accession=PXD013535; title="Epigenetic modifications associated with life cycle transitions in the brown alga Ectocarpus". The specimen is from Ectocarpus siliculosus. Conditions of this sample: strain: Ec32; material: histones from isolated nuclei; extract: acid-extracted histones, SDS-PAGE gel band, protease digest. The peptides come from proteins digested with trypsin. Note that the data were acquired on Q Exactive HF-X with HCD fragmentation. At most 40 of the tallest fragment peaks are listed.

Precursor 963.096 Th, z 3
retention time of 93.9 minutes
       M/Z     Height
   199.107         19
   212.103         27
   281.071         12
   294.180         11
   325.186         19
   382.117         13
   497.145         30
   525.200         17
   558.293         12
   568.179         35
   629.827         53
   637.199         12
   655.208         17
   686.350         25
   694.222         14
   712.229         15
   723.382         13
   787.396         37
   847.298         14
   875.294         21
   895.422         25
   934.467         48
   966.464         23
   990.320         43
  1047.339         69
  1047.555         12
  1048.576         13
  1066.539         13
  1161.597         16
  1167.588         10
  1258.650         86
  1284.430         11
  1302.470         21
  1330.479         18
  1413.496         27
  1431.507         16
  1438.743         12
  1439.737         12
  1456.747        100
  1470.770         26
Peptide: C(pyrocam)HTDASGYDGPWTPTPNLFTGATYFK
Estimated confidence: more likely than not, 75%
Not ruled out: none of these [less likely, 25%]
Neutral mass: 2886.266 Da
Labelled peaks: int(TP) 199.107, int(PN) 212.103, b2 281.071, y2 294.180, int(PNL) 325.186, b3 382.117, b4 497.145, y4 558.293, b5 568.179, y11^2+ 629.827, b6-H2O 637.199, b6 655.208, y6 686.350, b7-H2O 694.222, b7 712.229, y7 787.396, a8 847.298, b8 875.294, y8 934.467, b9 990.320, b10 1047.339, y9 1047.555, y10 1161.597, y11 1258.650, b12 1330.479, b13-H2O 1413.496, b13 1431.507, y13-H2O 1438.743, y13-NH3 1439.737, y13 1456.747